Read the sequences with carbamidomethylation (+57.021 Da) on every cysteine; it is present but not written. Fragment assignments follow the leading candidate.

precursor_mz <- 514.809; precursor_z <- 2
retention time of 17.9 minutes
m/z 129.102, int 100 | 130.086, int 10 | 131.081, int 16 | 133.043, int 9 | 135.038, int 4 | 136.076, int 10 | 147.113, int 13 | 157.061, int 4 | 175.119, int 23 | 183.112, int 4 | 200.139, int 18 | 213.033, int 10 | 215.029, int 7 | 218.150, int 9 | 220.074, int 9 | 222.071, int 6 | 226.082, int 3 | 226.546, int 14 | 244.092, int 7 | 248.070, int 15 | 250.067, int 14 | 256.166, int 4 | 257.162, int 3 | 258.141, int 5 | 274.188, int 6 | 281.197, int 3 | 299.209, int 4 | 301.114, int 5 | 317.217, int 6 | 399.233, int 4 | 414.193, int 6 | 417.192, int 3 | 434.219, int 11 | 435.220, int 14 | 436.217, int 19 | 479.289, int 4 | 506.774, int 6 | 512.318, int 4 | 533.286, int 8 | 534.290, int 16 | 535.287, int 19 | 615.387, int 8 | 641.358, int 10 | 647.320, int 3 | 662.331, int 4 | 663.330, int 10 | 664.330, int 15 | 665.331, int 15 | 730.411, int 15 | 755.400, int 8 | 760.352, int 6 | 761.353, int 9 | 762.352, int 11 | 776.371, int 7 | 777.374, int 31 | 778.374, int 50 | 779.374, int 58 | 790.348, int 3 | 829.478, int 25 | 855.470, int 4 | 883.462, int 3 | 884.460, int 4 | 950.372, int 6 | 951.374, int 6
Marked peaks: y1 147.113 | y2 218.150 | y3 317.217 | y6 615.387 | y7 730.411 | y8 829.478 | y9²⁺ 479.289 | b2 200.139 | b3 299.209 | y1-H2O 129.102 | y1-NH3 130.086 | b2-NH3 183.112 | b3-H2O 281.197
Peptide: AKVDGQLVAK - 99%
Chemical formula: C45H81N13O14
Cleavages seen: 7 of 9
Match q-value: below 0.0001
Protein's organism: Fervidobacterium pennivorans
Observed mass: 1027.603 Da
Order not fixed by the main ion series: G5-L7

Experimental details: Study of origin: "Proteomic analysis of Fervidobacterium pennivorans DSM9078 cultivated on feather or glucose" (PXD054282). This one is from Fervidobacterium pennivorans DSM 9078. Sample details: strain: DSM 9078; genome: CP003260. Digest: trypsin. Note that the instrument was Orbitrap Exploris 480.